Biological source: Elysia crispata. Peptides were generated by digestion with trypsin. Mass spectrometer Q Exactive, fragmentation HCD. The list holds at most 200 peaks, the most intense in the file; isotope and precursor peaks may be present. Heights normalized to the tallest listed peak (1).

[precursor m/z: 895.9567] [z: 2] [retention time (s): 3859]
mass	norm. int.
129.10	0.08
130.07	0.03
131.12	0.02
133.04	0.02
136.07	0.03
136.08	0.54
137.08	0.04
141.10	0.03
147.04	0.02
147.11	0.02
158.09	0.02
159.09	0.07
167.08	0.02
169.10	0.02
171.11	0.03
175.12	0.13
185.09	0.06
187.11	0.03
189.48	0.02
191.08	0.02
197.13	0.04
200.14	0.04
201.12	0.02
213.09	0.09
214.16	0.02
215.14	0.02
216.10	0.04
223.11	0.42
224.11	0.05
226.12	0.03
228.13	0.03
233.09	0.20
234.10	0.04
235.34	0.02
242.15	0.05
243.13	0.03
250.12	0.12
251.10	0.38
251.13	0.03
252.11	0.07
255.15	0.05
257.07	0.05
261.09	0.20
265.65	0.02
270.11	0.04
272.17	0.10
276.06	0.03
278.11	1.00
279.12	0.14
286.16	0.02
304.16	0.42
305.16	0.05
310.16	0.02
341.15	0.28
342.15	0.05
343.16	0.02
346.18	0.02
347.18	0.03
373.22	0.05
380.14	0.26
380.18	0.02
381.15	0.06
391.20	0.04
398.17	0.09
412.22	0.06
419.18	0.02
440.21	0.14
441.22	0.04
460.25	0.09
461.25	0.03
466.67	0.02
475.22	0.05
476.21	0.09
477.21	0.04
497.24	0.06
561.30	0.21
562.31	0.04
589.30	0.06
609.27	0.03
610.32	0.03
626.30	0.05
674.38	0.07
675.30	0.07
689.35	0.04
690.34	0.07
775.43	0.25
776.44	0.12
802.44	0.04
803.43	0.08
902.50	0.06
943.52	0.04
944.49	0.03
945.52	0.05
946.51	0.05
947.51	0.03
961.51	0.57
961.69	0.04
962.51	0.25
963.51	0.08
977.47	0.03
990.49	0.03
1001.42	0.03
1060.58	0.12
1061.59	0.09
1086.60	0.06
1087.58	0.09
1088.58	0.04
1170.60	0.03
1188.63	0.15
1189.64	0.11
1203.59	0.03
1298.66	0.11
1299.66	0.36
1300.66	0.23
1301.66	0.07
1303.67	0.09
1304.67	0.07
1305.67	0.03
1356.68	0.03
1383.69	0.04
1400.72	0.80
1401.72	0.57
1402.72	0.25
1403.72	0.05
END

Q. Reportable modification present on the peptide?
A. No, none.

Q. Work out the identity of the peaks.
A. 175.12 -> y(1); 272.17 -> y(2); 373.22 -> y(3); 460.25 -> y(4); 561.30 -> y(5); 674.38 -> y(6); 775.43 -> y(7); 961.51 -> y(8); 1060.58 -> y(9); 1188.63 -> y(10); 1303.67 -> y(11); 1400.72 -> y(12); 278.11 -> b(2); 391.20 -> b(3); 158.09 -> y(1)-NH3; 255.15 -> y(2)-NH3; 944.49 -> y(8)-NH3; 1383.69 -> y(12)-NH3; 261.09 -> b(2)-NH3; 250.12 -> a(2); 185.09 -> internal-PD-CO; 197.13 -> internal-TI-H2O; 200.14 -> internal-NI-CO; 213.09 -> internal-PD; 215.14 -> internal-TI; 228.13 -> internal-NI; 286.16 -> internal-VW; 341.15 -> internal-PDQ; 440.21 -> internal-NIPD; 626.30 -> internal-PDQVW; 136.08 -> imm(Y); 159.09 -> imm(W); 137.08 -> imm(Y)+i; 279.12 -> b(2)+i; 342.15 -> internal-PDQ+i; 343.16 -> internal-PDQ+2i; 441.22 -> internal-NIPD+i; 461.25 -> y(4)+i; 562.31 -> y(5)+i; 776.44 -> y(7)+i; 962.51 -> y(8)+i; 963.51 -> y(8)+2i; 1061.59 -> y(9)+i; 1189.64 -> y(10)+i; 1304.67 -> y(11)+i; 1305.67 -> y(11)+2i; 1401.72 -> y(12)+i; 1402.72 -> y(12)+2i; 1403.72 -> y(12)+3i

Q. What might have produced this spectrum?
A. YNIPDQVWTITSTPR (prob. 99%)

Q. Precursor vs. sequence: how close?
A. The m/z should be 895.9572 in theory, so the error is -0.6 ppm.

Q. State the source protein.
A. MACPF domain-containing protein (RRG08_013291, A0AAE1AYF6), residues 82 to 96.

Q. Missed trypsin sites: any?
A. None were missed.

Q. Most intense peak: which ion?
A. That peak, m/z 278.11, is b(2): the first 2 residues (YN), charge 1+.